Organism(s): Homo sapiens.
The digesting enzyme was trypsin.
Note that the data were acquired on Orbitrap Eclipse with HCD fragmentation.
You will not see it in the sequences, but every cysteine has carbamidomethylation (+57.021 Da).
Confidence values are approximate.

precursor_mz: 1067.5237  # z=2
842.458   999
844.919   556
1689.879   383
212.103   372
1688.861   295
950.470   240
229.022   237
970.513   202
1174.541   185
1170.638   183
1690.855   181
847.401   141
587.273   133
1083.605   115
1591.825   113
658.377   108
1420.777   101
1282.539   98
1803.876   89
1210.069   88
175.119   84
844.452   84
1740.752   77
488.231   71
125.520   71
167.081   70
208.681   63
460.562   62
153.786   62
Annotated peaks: 842.458 (y7), 844.919 (y16++), 1689.879 (y16 isotope), 212.103 (int PN), 1688.861 (y16), 950.470 (y18++), 970.513 (y8), 1170.638 (y10), 1083.605 (y9), 658.377 (y5), 175.119 (y1)
Candidates, best first: {"YAPNPGGGSYSLQPSPCLLR": 0.90}
Molecular formula: C94H144N26O29S | Calculated mass: 2133.0313 Da | Intensity explained: 65% | Backbone bonds with an ion: 8 of 19 | Taxon: Homo sapiens